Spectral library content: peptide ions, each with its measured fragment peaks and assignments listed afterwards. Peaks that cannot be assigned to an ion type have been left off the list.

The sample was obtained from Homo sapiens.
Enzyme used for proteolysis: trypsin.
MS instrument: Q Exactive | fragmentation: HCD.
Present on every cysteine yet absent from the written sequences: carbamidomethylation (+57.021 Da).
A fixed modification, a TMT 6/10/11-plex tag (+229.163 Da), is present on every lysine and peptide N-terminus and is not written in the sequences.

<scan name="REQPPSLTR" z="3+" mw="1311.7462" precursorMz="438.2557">
<productMz>158.092 175.119 185.092 193.639 230.170 258.160 259.140 287.171 313.675 322.189 335.697 370.716 389.250 453.752 462.758 476.282 498.286 515.314 519.299 555.324 573.335 615.375 626.347 643.372 670.387</productMz>
<i>33 100 5 8 98 17 7 8 6 9 14 21 7 15 52 27 37 53 7 8 92 7 31 7 35</i>
<assignment>"y1-NH3" "y1" "internal PS" "b1 2+" "tag ion" "b2 2+" "y2-NH3" "y5 2+" "b3-NH3 2+" "b3 2+" "y6 2+" "b4 2+" "y3" "b6-H2O 2+" "b6 2+" "y4" "b2-NH3" "b2" "b7 2+" "y5-H2O" "y5" "a3" "b3-NH3" "b3" "y6"</assignment>
</scan>
Conf.: very strong

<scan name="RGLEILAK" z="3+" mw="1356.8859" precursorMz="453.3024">
<productMz>171.113 193.639 222.150 230.170 343.213 376.275 399.755 426.265 430.286 447.313 456.297 477.817 491.817 528.381 539.349 560.397 657.424 668.393 673.481 685.418 770.506 781.478 798.503 883.591 911.586 954.633 982.630</productMz>
<i>2 8 7 37 100 58 14 12 2 98 11 2 2 2 21 42 7 38 11 37 5 17 12 8 3 3 2</i>
<assignment>"internal GL" "b1 2+" "b2 2+" "tag ion" "b4 2+" "y1" "b5 2+" "b2-NH3" "y2-NH3" "y2" "b6 2+" "y7-H2O 2+" "b7 2+" "a3" "b3-NH3" "y3" "a4" "b4-NH3" "y4" "b4" "a5" "b5-NH3" "b5" "a6" "b6" "a7" "b7"</assignment>
</scan>
Conf.: very strong

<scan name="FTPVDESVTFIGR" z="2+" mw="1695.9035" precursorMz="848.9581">
<productMz>120.081 158.092 175.119 230.170 312.154 349.243 377.238 450.292 478.285 674.407 779.440 789.434 908.484 918.477 1005.504 1023.509 1187.618 1219.630 1320.675</productMz>
<i>28 7 24 100 3 16 23 10 18 7 8 17 20 3 9 3 3 24 8</i>
<assignment>"immonium F" "y1-NH3" "y1" "tag ion" "internal PVD" "a1" "b1" "a2" "b2" "b4" "y7" "b5" "y8" "b6" "b7" "y9" "b9-H2O" "y11" "y12"</assignment>
</scan>
Conf.: very strong

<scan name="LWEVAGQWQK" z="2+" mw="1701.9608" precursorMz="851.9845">
<productMz>159.092 186.087 230.170 257.124 315.145 315.259 316.129 343.254 356.193 376.275 487.308 501.339 504.334 529.333 630.381 658.376 672.401 690.414 729.450 757.444 801.442 818.474 828.482 843.472 875.494 885.503 929.505 946.529 985.566 1013.560 1045.599 1171.638 1174.642 1199.638 1327.690 1360.718</productMz>
<i>7 1 100 2 1 27 4 45 1 29 4 6 16 17 14 48 3 17 5 20 2 4 16 4 20 8 2 18 3 12 13 3 8 5 3 14</i>
<assignment>"immonium W" "internal GQ" "tag ion" "internal AGQ" "internal QW" "a1" "internal WE" "b1" "internal VAGQ" "y1" "y2-NH3" "a2" "y2" "b2" "a3" "b3" "y3-H2O" "y3" "a4" "b4" "y4-NH3" "y4" "b5" "parent-NH3 2+" "y5" "b6" "y6-NH3" "y6" "a7" "b7" "y7" "a8" "y8" "b8" "b9" "y9"</assignment>
</scan>
Conf.: very strong

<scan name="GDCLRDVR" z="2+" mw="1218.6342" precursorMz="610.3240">
<productMz>158.092 175.119 230.170 257.160 274.187 389.213 402.219 409.719 473.733 545.250 562.250 601.320 601.811 675.337 814.411 929.435 946.464</productMz>
<i>4 21 16 3 100 2 17 4 10 5 4 8 35 3 3 10 36</i>
<assignment>"y1-NH3" "y1" "tag ion" "y2-NH3" "y2" "y3" "b2" "y6 2+" "b6 2+" "internal DCLR" "b3" "parent-H2O 2+" "parent-NH3 2+" "b4" "b5-NH3" "b6-NH3" "b6"</assignment>
</scan>
Conf.: strong